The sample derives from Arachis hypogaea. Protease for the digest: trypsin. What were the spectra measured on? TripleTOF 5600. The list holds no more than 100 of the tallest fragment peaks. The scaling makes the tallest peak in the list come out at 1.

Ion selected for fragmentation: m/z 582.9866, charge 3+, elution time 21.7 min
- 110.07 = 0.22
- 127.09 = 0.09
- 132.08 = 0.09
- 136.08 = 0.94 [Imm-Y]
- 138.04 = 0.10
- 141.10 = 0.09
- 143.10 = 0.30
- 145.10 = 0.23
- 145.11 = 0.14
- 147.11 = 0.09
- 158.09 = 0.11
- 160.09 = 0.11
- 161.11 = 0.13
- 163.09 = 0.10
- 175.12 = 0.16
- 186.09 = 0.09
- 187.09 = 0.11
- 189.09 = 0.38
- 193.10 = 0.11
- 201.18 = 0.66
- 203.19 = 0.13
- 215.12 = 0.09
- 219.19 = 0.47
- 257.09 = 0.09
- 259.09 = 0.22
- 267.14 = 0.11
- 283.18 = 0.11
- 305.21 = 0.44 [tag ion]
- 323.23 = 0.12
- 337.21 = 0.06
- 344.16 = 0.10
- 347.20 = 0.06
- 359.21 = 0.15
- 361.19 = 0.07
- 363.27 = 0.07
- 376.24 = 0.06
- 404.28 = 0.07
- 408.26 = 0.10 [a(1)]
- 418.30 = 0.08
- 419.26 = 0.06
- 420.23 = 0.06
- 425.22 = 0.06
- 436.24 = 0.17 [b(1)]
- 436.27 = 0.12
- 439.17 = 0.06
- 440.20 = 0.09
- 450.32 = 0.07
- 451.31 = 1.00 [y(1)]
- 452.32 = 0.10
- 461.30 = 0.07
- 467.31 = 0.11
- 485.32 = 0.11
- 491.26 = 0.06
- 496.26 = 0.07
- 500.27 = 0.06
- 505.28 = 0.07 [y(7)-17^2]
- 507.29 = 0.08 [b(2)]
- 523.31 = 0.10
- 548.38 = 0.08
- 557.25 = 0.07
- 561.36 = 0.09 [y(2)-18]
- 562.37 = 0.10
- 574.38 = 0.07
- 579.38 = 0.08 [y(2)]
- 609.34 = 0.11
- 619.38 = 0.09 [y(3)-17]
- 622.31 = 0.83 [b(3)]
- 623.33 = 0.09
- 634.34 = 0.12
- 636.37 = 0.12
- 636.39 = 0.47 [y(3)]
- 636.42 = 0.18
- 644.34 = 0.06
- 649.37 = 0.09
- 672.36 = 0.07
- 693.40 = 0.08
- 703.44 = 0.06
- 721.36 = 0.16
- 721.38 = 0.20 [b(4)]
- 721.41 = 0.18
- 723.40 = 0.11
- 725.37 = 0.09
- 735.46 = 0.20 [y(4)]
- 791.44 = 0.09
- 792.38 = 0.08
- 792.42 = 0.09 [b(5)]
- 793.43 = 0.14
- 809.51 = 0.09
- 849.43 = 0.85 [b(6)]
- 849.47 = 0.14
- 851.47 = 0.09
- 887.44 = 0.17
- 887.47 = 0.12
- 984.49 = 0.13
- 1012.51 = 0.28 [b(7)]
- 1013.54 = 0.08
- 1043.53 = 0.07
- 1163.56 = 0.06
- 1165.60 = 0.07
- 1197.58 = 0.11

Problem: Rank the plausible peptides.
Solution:
  (itraq8)-MADVAGYVGQK(itraq8)	near certain

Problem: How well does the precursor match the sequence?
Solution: Calculation gives m/z 582.9938, hence an error of -12.3 ppm.

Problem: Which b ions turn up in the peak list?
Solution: b1, b2, b3, b4, b5, b6 and b7.

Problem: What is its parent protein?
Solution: Oleosin Ara h 10.0101 (Ahy_A06g029932, Q647G5), residues 134 to 144 (shared; other genes: 2).

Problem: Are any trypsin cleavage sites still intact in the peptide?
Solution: No.